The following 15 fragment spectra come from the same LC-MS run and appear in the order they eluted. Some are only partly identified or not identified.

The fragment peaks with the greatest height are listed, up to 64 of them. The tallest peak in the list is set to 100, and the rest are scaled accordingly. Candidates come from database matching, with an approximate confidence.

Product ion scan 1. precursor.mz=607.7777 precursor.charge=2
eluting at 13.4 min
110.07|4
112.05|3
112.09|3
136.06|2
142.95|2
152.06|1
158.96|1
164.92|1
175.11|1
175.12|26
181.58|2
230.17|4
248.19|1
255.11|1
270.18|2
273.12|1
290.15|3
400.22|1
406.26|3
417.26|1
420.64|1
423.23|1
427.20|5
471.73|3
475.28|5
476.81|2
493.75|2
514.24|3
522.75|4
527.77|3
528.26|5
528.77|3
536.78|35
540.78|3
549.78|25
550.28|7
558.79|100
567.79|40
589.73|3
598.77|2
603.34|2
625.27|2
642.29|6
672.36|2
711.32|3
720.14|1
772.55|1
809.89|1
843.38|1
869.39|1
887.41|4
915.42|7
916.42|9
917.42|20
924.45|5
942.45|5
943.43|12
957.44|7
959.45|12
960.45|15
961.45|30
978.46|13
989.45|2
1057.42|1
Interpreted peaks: y1 at 175.12, y2 at 290.15, y3 at 427.20, y4 at 514.24, y5 at 642.29, b1 at 406.26, y2-NH3 at 273.12, y5-NH3 at 625.27, y6-H3PO4 at 711.32, b2-H3PO4 at 475.28, b3-H3PO4 at 603.34, b6-H3PO4^2 at 471.73, precursor-H3PO4^2 at 558.79, precursor-H2O^2 at 598.77, immonium H at 110.07, immonium R-NH3 at 112.09
Candidate peptides:
1) [+304.2071]-TS[+79.9663]QSHDR - confident, 98%
Formula: C39[13C]7H77N14[15N]2O20P
Bond coverage: 6 of 6

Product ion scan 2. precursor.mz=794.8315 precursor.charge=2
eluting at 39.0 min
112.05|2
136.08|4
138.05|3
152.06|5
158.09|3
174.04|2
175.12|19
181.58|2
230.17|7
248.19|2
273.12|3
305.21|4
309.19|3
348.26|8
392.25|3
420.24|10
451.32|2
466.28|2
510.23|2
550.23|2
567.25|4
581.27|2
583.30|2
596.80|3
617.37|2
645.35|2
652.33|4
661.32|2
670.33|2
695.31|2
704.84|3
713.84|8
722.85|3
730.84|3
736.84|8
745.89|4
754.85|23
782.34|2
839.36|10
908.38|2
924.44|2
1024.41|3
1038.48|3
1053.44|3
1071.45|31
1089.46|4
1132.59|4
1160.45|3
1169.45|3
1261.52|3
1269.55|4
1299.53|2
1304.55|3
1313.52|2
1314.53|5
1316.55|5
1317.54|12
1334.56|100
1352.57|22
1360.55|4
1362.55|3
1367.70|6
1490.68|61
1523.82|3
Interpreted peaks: y1 at 175.12, y4 at 510.23, y5 at 567.25, y6 at 695.31, y7 at 782.34, y8 at 839.36, b1 at 420.24, b2 at 583.30, b9 at 1299.53, y1-NH3 at 158.09, y2-NH3 at 273.12, y5-NH3 at 550.23, y9-H3PO4 at 908.38, y10-H3PO4 at 1071.45, b3-H3PO4 at 652.33, b6-H3PO4 at 924.44, b8-H3PO4 at 1038.48, a1 at 392.25, immonium Y at 136.08, whole tag at 305.21
Candidate peptides:
1) [+304.2071]-DYS[+79.9663]GSQGGYDR - confident, 99%
Formula: C57[13C]7H95N16[15N]2O27P
Bond coverage: 9 of 10

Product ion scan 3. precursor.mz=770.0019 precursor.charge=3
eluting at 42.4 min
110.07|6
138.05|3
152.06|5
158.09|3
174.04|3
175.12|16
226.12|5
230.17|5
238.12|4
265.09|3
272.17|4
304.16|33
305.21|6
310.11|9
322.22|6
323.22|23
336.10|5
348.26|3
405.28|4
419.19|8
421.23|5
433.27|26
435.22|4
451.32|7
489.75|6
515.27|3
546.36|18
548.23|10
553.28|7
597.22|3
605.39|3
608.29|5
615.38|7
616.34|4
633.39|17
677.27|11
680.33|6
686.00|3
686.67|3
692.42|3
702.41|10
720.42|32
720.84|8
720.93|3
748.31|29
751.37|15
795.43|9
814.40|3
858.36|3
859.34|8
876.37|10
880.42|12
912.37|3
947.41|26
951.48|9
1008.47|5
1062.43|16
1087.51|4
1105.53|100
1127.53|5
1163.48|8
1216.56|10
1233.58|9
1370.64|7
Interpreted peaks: y1 at 175.12, y2 at 304.16, y3 at 419.19, y4 at 548.23, y5 at 677.27, y6 at 748.31, y7 at 876.37, y8 at 947.41, y9 at 1062.43, y10 at 1163.48, b1 at 433.27, b2 at 546.36, b3 at 633.39, b4 at 720.42, y1-NH3 at 158.09, y7-H2O at 858.36, y7-NH3 at 859.34, b3-H2O at 615.38, b4-H2O at 702.41, a1 at 405.28, a3 at 605.39, a4 at 692.42, whole tag at 305.21
Candidate peptides:
1) [+304.2071]-QLSSSS[+79.9663]GNTDAQAEEDER - possible, 50%
2) [+304.2071]-QLSSS[+79.9663]SGNTDAQAEEDER - possible, 40%
3) [+304.2071]-QLSS[+79.9663]SSGNTDAQAEEDER - unlikely, 5%
Positional isomers that this scan does not fully resolve.

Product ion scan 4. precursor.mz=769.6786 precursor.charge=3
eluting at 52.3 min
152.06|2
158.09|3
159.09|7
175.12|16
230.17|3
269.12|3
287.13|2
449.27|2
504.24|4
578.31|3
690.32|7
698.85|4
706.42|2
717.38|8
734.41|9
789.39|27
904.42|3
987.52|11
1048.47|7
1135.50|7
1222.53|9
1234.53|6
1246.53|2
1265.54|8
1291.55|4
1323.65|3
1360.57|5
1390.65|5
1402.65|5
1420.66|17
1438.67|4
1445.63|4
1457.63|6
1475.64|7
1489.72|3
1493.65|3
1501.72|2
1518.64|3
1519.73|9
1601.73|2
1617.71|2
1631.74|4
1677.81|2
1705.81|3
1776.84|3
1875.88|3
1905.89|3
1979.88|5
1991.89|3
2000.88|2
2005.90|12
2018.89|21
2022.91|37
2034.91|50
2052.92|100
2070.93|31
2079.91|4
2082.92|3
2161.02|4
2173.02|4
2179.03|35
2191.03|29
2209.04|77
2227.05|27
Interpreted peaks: y1 at 175.12, y4 at 504.24, y5 at 690.32, y6 at 789.39, y7 at 904.42, y9 at 1048.47, y10 at 1135.50, y11 at 1222.53, b2 at 449.27, b3 at 578.31, b4 at 734.41, b12 at 1518.64, b13 at 1617.71, y1-NH3 at 158.09, y2-NH3 at 287.13, y12-H3PO4 at 1291.55, y14-H3PO4 at 1475.64, y15-H3PO4 at 1631.74, b4-NH3 at 717.38, b7-H3PO4 at 987.52, b12-H3PO4 at 1420.66, b13-H3PO4 at 1519.73, b14-H3PO4 at 1705.81, b15-H3PO4 at 1776.84, b16-H3PO4 at 1905.89, a4 at 706.42, immonium W at 159.09
Candidate peptides:
1) [+304.2071]-GSERPSS[+79.9663]SSGSDVWAEER - likely, 65%
2) [+304.2071]-GSERPS[+79.9663]SSSGSDVWAEER - unlikely, 30%
Positional isomers that this scan does not fully resolve.

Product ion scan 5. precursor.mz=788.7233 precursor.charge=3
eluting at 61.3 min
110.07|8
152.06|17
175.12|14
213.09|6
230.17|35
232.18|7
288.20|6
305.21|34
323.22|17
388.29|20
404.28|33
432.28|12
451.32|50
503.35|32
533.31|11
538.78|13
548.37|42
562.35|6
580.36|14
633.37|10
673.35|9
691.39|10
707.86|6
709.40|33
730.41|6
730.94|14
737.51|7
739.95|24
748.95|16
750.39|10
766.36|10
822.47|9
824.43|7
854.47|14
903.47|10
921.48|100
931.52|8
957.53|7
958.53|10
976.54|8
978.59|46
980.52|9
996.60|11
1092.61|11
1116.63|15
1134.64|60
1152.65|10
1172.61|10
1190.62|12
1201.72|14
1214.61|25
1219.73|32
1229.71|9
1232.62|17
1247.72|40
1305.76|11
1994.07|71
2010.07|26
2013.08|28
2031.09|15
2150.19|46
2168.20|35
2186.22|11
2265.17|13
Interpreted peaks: y1 at 451.32, y2 at 580.36, y3 at 709.40, y4 at 824.43, y5 at 921.48, b1 at 737.51, b4^2 at 538.78, y2-H2O at 562.35, y3-H2O at 691.39, y5-H2O at 903.47, y8-H3PO4 at 1190.62, b3-H3PO4^2 at 432.28, b4-H3PO4 at 978.59, b5-H3PO4^2 at 533.31, b6-H3PO4 at 1232.62, b7-H3PO4^2 at 673.35, whole tag at 305.21
Candidate peptides:
1) [+304.2071]-K[+304.2071]GS[+79.9663]DSS[+79.9663]IPDEEK[+304.2071] - probable, 95%
Formula: C76[13C]21H163N17[15N]6O39P2
Bond coverage: 7 of 11

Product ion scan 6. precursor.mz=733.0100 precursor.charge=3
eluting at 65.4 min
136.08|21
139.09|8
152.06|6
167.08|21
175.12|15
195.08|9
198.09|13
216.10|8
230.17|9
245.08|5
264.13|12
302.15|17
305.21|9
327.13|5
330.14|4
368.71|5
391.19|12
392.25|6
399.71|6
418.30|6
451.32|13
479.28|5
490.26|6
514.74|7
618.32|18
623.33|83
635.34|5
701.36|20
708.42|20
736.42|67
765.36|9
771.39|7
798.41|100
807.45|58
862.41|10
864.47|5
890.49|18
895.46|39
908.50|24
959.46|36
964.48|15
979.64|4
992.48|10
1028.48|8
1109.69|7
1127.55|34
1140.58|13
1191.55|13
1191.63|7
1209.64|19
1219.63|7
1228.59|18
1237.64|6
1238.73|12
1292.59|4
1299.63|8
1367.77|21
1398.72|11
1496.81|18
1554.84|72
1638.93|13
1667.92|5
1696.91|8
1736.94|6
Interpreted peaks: y1 at 175.12, y3 at 391.19, y4 at 490.26, y6 at 618.32, y7 at 765.36, y8 at 862.41, y9 at 959.46, b1 at 392.25, b2 at 479.28, b4 at 623.33, b5 at 736.42, b6 at 807.45, b7 at 908.50, y7-CH4SO at 701.36, y8-CH4SO at 798.41, y9-CH4SO at 895.46, y10-H3PO4 at 1028.48, y10-H3PO4^2 at 514.74, y11-H3PO4 at 1191.55, y12-H3PO4 at 1292.59, b7-H2O at 890.49, b9-H3PO4 at 1140.58, b10-H3PO4 at 1237.64, a5 at 708.42, immonium Y at 136.08, whole tag at 305.21
Candidate peptides:
1) [+304.2071]-SSSGLATYS[+79.9663]PPM[+15.9949]GAVSER - confident, 99%
Formula: C83[13C]7H147N22[15N]2O35PS
Bond coverage: 13 of 17

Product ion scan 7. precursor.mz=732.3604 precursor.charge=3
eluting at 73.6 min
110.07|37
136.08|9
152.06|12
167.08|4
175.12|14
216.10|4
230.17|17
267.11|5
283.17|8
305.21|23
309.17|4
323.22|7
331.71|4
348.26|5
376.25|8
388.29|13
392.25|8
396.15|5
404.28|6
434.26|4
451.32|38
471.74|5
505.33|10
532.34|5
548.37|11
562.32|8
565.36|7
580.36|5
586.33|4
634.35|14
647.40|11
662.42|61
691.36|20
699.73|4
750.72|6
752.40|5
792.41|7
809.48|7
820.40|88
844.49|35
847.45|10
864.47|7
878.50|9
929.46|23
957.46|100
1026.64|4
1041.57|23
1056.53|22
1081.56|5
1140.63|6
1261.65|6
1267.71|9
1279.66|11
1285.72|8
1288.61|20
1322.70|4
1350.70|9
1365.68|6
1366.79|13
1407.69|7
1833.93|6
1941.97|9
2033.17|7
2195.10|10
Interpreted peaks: y1 at 451.32, y2 at 565.36, y3 at 662.42, y3^2 at 331.71, y4 at 809.48, b1 at 376.25, b3 at 562.32, b4 at 691.36, b5 at 820.40, b6 at 957.46, b7 at 1056.53, y5-H3PO4 at 878.50, y6-H3PO4 at 1041.57, y7-H3PO4 at 1140.63, b9-H3PO4 at 1288.61, a1 at 348.26, a5 at 792.41, a6 at 929.46, int. EH at 267.11, int. EEH at 396.15, immonium H at 110.07, immonium Y at 136.08, whole tag at 305.21
Candidate peptides:
1) [+304.2071]-AGEEEHVYS[+79.9663]FPNK[+304.2071] - confident, 99%
Formula: C83[13C]14H146N19[15N]4O32P
Bond coverage: 10 of 12

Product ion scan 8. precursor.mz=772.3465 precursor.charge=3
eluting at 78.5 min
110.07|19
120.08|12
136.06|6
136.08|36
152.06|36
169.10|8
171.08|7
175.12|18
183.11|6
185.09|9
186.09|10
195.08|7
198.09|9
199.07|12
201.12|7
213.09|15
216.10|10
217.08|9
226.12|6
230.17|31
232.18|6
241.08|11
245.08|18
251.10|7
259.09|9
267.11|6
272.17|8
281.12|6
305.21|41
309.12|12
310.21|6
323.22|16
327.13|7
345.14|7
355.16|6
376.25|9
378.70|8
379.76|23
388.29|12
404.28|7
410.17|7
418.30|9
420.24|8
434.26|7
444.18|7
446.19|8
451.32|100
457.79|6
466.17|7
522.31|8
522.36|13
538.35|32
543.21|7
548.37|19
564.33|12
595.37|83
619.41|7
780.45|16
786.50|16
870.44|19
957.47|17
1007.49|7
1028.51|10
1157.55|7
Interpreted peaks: y1 at 451.32, y2 at 538.35, y3 at 595.37, y5 at 780.45, b3 at 345.14, b4 at 446.19, y7-NH3 at 1007.49, b2-H2O at 213.09, b3-H2O at 327.13, b5-H2O at 543.21, immonium Y at 136.08, whole tag at 305.21
Candidate peptides:
1) [+42.0106]-STNTDLS[+79.9663]LSSYDEGQGSK[+304.2071] - unlikely, 35%
2) [+42.0106]-STNTDLSLSS[+79.9663]YDEGQGSK[+304.2071] - unlikely, 20%
3) [+42.0106]-STNTDLSLS[+79.9663]SYDEGQGSK[+304.2071] - unlikely, 20%
4) [+42.0106]-STNTDLSLSSY[+79.9663]DEGQGSK[+304.2071] - unlikely, 10%
Positional isomers that this scan does not fully resolve.

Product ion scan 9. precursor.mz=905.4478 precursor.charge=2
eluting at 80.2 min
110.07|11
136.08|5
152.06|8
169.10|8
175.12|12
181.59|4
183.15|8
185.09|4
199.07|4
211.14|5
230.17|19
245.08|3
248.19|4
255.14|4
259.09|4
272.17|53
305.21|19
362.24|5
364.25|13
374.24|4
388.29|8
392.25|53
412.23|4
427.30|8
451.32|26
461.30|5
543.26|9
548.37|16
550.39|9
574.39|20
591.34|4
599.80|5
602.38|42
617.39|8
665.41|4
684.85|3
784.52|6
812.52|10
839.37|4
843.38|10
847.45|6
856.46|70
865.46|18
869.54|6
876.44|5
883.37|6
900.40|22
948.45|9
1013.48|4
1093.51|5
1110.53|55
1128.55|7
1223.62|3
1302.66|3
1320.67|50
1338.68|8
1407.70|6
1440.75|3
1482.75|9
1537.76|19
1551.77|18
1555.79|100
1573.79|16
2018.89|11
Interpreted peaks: y1 at 175.12, y2 at 272.17, b1 at 392.25, b3 at 602.38, b5 at 812.52, b6 at 869.54, y2-NH3 at 255.14, y4-H3PO4 at 412.23, y8-H3PO4 at 843.38, y9-H3PO4 at 900.40, y10-H3PO4 at 1013.48, y11-H3PO4 at 1110.53, y12-H3PO4 at 1223.62, y13-H3PO4 at 1320.67, b12-H3PO4 at 1440.75, a1 at 364.25, a2 at 461.30, a3 at 574.39, a5 at 784.52, precursor-H3PO4^2 at 856.46, int. PL-CO at 183.15, int. PS at 185.09, int. PL at 211.14, whole tag at 305.21
Candidate peptides:
1) [+304.2071]-SPLPIGPSSC[+57.0215]AS[+79.9663]PR - probable, 95%
Formula: C68[13C]7H126N19[15N]2O26PS
Bond coverage: 6 of 13

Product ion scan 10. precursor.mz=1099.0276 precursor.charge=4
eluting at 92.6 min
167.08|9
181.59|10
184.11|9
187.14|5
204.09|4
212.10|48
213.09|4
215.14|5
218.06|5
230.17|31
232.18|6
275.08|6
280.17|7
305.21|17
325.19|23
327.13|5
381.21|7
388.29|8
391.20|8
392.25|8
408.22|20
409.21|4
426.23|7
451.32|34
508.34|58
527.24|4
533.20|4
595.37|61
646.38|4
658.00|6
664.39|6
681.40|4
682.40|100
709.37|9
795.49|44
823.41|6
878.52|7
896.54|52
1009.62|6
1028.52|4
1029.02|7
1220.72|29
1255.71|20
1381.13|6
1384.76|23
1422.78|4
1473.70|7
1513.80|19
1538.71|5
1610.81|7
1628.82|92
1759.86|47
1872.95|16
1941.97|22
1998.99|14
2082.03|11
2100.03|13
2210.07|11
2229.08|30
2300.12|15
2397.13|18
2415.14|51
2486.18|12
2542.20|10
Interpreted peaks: y1 at 451.32, y2 at 508.34, y3 at 595.37, y4 at 682.40, y5 at 795.49, y6 at 896.54, y7 at 1009.62, y9 at 1220.72, y11 at 1422.78, b1 at 392.25, b4 at 709.37, b5 at 823.41, b6 at 1255.71, b7 at 1384.76, b8 at 1513.80, b9 at 1628.82, b10 at 1759.86, b11 at 1872.95, y4-H2O at 664.39, y6-H2O at 878.52, b9-H2O at 1610.81, b12-H3PO4 at 1941.97, b13-H3PO4 at 1998.99, b14-H3PO4 at 2100.03, b15-H3PO4 at 2229.08, b16-H3PO4 at 2300.12, b17-H3PO4 at 2415.14, b18-H3PO4 at 2486.18, int. PN-CO at 184.11, int. LT-CO at 187.14, int. PN at 212.10, int. DP at 213.09, int. LT at 215.14, int. GC[+57.0215] at 218.06, int. GC[+57.0215]G at 275.08, int. PNL at 325.19, int. DPN at 327.13, int. PNLT at 426.23, whole tag at 305.21
Candidate peptides:
1) [+304.2071]-STSENK[+304.2071]EEDMLS[+79.9663]GTEADAGC[+57.0215]GLSDPNLTLSSGK[+304.2071] - likely, 65%
2) [+304.2071]-STSENK[+304.2071]EEDMLSGT[+79.9663]EADAGC[+57.0215]GLSDPNLTLSSGK[+304.2071] - unlikely, 30%
Positional isomers that this scan does not fully resolve.

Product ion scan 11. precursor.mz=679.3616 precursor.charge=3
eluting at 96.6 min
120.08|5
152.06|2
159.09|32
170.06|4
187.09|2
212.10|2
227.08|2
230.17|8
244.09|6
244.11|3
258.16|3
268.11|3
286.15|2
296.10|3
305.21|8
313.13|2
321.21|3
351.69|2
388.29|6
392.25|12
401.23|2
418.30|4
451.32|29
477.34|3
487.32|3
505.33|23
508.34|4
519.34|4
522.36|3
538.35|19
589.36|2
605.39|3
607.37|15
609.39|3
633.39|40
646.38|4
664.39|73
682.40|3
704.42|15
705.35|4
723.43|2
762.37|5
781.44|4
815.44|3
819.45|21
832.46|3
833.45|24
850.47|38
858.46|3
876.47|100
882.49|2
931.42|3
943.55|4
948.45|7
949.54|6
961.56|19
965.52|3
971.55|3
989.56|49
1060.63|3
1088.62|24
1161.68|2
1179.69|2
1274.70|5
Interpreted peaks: y1 at 451.32, y2 at 538.35, y3 at 705.35, y4 at 762.37, y5 at 948.45, b1 at 392.25, b2 at 505.33, b3 at 633.39, b4 at 704.42, b5 at 819.45, b6 at 876.47, b7 at 989.56, b8 at 1088.62, b9 at 1274.70, y3-H3PO4 at 607.37, y4-H3PO4 at 664.39, y5-H3PO4 at 850.47, y5-NH3 at 931.42, y6-H3PO4 at 949.54, b2-H2O at 487.32, b6-H2O at 858.46, b7-H2O at 971.55, a2 at 477.34, a3 at 605.39, a7 at 961.56, a8 at 1060.63, int. ADG at 244.09, int. WG at 244.11, int. VW-CO at 258.16, int. VW at 286.15, immonium W at 159.09, whole tag at 305.21
Candidate peptides:
1) [+304.2071]-SIQADGLVWGS[+79.9663]SK[+304.2071] - confident, 98%
Formula: C75[13C]14H145N18[15N]4O29P
Bond coverage: 12 of 12
Further peaks fit a co-eluting peptide: [+304.2071]-LTFDTTFSPNTGK[+304.2071] [z=3] - y2 at 508.34, b2 at 519.34, y3 at 609.39, y4 at 723.43, b4 at 781.44, b5 at 882.49

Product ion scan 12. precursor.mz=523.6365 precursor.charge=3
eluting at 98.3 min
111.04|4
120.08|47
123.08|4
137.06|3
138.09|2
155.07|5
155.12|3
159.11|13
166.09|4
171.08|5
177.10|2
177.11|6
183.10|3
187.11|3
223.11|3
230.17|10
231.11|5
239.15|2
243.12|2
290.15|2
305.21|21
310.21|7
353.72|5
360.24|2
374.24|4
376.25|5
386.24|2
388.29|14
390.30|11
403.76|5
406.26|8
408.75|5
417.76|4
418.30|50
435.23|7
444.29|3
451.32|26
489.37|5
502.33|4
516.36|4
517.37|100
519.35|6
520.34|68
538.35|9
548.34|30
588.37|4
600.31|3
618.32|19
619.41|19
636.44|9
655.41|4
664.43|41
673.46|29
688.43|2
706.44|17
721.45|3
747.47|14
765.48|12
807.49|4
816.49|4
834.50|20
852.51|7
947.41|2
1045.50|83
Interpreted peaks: y1 at 451.32, y2 at 618.32, b1 at 418.30, b2 at 517.37, b3 at 664.43, b4 at 765.48, b5 at 852.51, y2-H3PO4 at 520.34, y2-H2O at 600.31, y3-H3PO4 at 619.41, y3-H3PO4^2 at 310.21, y4-H3PO4 at 706.44, y4-H3PO4^2 at 353.72, y5-H3PO4 at 807.49, b4-H2O at 747.47, b5-H2O at 834.50, a1 at 390.30, a2 at 489.37, a3 at 636.44, int. SV-CO at 159.11, int. SV at 187.11, immonium F at 120.08, whole tag at 305.21
Candidate peptides:
1) [+304.2071]-LVFTSVS[+79.9663]K[+304.2071] - confident, 99%
Formula: C57[13C]14H120N11[15N]4O21P
Bond coverage: 7 of 7

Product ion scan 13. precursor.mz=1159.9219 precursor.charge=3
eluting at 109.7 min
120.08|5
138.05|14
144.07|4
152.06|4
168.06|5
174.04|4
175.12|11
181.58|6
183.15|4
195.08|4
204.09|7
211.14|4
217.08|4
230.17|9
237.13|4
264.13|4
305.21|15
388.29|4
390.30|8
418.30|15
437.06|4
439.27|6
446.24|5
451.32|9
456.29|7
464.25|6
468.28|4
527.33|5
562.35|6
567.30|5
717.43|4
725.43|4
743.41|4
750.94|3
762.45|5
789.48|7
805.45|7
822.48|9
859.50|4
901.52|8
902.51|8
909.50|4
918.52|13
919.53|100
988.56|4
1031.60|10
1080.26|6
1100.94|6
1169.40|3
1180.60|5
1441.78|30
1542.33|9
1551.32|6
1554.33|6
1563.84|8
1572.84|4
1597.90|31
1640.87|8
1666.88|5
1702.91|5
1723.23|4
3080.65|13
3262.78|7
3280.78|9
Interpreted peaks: y1 at 175.12, y4 at 456.29, y5 at 527.33, y7 at 725.43, y8 at 822.48, y9 at 919.53, b1 at 418.30, b3 at 562.35, b5 at 789.48, b6 at 918.52, b7 at 1031.60, y4-NH3 at 439.27, y8-NH3 at 805.45, y9-H2O at 901.52, y9-NH3 at 902.51, y10-H3PO4 at 988.56, b12-H3PO4 at 1597.90, a1 at 390.30, int. IP-CO at 183.15, int. IP at 211.14, int. PPPTA at 464.25, immonium F at 120.08, whole tag at 305.21
Candidate peptides:
1) [+304.2071]-LSGINEIPRPFS[+79.9663]PPVTSNTS[+79.9663]PPPTAPLAR - possible, 60%
2) [+304.2071]-LSGINEIPRPFSPPVTS[+79.9663]NTS[+79.9663]PPPTAPLAR - unlikely, 15%
3) [+304.2071]-LSGINEIPRPFSPPVT[+79.9663]SNTS[+79.9663]PPPTAPLAR - unlikely, 5%
4) [+304.2071]-LSGINEIPRPFSPPVTSNT[+79.9663]S[+79.9663]PPPTAPLAR - unlikely, 5%
Positional isomers that this scan does not fully resolve.

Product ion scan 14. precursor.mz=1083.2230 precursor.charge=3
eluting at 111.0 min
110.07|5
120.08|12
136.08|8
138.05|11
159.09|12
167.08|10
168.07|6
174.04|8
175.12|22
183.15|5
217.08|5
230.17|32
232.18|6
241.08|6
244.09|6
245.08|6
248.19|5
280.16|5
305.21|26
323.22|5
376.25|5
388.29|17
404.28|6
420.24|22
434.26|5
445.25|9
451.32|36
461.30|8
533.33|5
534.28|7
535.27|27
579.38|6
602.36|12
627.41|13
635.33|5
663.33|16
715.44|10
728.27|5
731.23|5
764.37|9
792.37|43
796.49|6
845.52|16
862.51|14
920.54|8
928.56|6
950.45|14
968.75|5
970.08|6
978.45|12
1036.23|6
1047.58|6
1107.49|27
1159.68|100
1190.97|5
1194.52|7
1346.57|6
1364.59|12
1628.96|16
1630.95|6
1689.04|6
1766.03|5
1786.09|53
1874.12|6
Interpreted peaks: y1 at 175.12, y6 at 602.36, y7 at 715.44, y8 at 862.51, y11 at 1159.68, y12^2 at 796.49, y13 at 1689.04, y14 at 1786.09, b1 at 420.24, b2 at 535.27, b3 at 663.33, b4 at 792.37, b5 at 978.45, b6 at 1107.49, b7 at 1194.52, b9-H3PO4 at 1364.59, a3 at 635.33, a4 at 764.37, a5 at 950.45, int. ES at 217.08, int. DQ at 244.09, int. PTVF at 445.25, int. PPK[+304.2071] at 627.41, immonium F at 120.08, immonium W at 159.09, whole tag at 305.21
Candidate peptides:
1) [+304.2071]-DDQEWESTS[+79.9663]PPK[+304.2071]PTVFISGVIAR - probable, 90%
2) [+304.2071]-DDQEWEST[+79.9663]SPPK[+304.2071]PTVFISGVIAR - unlikely, 5%
Positional isomers that this scan does not fully resolve.
Formula: C130[13C]14H226N31[15N]4O47P
Bond coverage: 15 of 22

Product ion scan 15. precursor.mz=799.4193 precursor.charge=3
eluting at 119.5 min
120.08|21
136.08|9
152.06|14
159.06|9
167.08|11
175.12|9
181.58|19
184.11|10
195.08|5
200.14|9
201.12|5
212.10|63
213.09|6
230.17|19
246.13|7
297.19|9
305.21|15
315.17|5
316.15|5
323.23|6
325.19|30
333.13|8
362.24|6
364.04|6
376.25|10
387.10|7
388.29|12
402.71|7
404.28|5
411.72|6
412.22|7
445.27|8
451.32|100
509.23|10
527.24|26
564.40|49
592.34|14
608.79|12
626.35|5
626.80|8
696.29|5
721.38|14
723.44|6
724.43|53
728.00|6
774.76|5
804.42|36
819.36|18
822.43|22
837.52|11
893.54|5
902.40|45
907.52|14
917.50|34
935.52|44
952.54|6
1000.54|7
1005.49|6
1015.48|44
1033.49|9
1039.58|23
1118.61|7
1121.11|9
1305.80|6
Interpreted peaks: y1 at 451.32, y2 at 564.40, y3 at 724.43, y4 at 837.52, y5 at 952.54, y6 at 1039.58, b1 at 376.25, b4 at 819.36, b6 at 1033.49, b2-H3PO4 at 445.27, b3-H3PO4 at 592.34, b4-H3PO4 at 721.38, b5-H3PO4 at 822.43, b5-H2O at 902.40, b6-H3PO4 at 935.52, b6-H2O at 1015.48, a6 at 1005.49, int. PN-CO at 184.11, int. IS at 201.12, int. PN at 212.10, int. NIS at 315.17, int. ISD at 316.15, int. LPN at 325.19, int. PNIS at 412.22, int. PNISD at 527.24, immonium F at 120.08, whole tag at 305.21
Candidate peptides:
1) [+304.2071]-AS[+79.9663]FETLPNISDLC[+57.0215]LK[+304.2071] - confident, 99%
Formula: C91[13C]14H173N20[15N]4O34PS
Bond coverage: 9 of 14

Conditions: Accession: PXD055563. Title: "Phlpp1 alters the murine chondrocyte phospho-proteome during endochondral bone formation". This sample is of Mus musculus origin. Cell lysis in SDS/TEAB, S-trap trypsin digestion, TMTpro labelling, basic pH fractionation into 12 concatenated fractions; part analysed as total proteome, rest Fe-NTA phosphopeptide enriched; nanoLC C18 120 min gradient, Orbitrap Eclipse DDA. Recorded for this sample: material: chondrocytes; extract: phosphopeptide enriched (Fe-NTA); fraction: 03. The peptides result from digestion with trypsin.